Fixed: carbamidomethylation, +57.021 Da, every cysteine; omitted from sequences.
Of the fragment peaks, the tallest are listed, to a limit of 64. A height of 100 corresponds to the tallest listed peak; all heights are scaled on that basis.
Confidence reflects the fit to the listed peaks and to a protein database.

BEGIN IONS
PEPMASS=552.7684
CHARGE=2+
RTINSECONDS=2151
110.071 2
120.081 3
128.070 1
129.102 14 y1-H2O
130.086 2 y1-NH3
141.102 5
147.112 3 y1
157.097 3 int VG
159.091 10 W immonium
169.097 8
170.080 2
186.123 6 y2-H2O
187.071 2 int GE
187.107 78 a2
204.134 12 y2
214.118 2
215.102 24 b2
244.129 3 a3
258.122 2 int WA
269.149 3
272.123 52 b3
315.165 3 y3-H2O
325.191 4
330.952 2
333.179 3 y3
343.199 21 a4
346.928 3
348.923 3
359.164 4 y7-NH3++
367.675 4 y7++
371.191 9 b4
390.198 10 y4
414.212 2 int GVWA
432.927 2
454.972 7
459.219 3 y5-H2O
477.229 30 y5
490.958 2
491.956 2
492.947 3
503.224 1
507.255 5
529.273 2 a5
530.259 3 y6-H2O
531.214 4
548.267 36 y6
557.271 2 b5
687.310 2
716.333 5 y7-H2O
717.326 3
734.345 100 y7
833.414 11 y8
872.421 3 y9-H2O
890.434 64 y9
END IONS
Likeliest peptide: N[+0.9840]VGVWASGEGK
Certainty: 99%
Lower-ranked matches: nothing close
Elemental formula: C48H73N13O17
Precursor mass error: -2.3 ppm
Organism: Homo sapiens
Observed mass: 1103.522 Da
Residues the ladder does not order: N1-V2

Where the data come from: Taxon: Homo sapiens. The protease used was trypsin. Ions fragmented via HCD.